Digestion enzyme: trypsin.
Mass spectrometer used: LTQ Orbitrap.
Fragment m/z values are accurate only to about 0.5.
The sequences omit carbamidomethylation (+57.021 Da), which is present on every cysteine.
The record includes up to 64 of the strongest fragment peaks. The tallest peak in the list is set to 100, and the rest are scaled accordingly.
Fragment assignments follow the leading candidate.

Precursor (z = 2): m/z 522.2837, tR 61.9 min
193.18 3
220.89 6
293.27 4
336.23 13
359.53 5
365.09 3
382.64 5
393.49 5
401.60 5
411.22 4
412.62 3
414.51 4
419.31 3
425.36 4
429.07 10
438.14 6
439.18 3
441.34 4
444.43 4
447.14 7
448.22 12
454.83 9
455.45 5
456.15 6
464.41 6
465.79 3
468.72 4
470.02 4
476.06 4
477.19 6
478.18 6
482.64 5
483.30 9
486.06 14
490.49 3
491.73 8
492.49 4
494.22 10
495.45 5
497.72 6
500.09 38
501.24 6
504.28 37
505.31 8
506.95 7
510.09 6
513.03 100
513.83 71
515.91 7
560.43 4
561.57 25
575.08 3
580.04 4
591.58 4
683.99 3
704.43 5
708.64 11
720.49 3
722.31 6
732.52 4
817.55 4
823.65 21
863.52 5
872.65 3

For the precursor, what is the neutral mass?
The value is 1042.553 Da, the product of (m/z − 1.00728) and 2.

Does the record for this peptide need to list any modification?
Yes, this peptide carries a heavy SILAC label on R9.

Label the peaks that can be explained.
193.18 -> a(2); 336.23 -> b(3); 393.49 -> y(3); 464.41 -> y(4); 483.30 -> b(4); 494.22 -> y(8)²⁺; 513.03 -> precursor-H2O²⁺; 561.57 -> y(5); 708.64 -> y(6); 732.52 -> b(7)-H2O; 823.65 -> y(7); 863.52 -> b(8)

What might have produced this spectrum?
1) GYDFPAVLR(+6) | 0.99

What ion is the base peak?
That's precursor-H2O²⁺ at m/z 513.03, in other words the whole peptide after loss of water.